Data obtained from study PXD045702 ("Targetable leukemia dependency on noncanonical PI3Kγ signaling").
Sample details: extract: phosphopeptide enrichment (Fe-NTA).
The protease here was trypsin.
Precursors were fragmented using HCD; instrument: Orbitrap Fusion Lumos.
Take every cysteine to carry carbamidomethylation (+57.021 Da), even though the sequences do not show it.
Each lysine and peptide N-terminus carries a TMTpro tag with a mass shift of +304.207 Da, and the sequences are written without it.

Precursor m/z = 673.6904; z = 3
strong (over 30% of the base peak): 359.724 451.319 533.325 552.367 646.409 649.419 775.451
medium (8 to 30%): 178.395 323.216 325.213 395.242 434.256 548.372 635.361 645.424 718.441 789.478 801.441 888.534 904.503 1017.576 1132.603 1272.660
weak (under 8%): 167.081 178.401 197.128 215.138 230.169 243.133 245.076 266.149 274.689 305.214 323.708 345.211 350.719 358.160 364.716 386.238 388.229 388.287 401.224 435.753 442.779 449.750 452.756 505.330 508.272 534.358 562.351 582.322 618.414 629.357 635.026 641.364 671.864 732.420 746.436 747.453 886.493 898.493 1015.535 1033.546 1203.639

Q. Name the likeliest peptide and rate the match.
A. {"EVIEIEDAS[Phospho]PTK": "99%"}

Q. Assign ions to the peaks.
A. 451.319 [y1+]; 552.367 [y2+]; 649.419 [y3+]; 325.213 [y3++]; 434.256 [b1+]; 533.325 [b2+]; 646.409 [b3+]; 775.451 [b4+]; 888.534 [b5+]; 1017.576 [b6+]; 1132.603 [b7+]; 1203.639 [b8+]; 534.358 [y2-H2O+]; 718.441 [y4-H3PO4+]; 359.724 [y4-H3PO4++]; 789.478 [y5-H3PO4+]; 395.242 [y5-H3PO4++]; 904.503 [y6-H3PO4+]; 452.756 [y6-H3PO4++]; 1033.546 [y7-H3PO4+]; 1272.660 [b9-H3PO4+]; 505.330 [a2+]; 618.414 [a3+]; 747.453 [a4+]; 215.138 [internal IE-CO]; 243.133 [internal IE]; 245.076 [internal ED]; 358.160 [internal IED]; 305.214 [intact tag]

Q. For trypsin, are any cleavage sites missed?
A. No, none.

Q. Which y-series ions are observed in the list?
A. y1, y2 and y3.

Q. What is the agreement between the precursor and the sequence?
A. The error is +1.2 ppm, given a calculated m/z of 673.6896.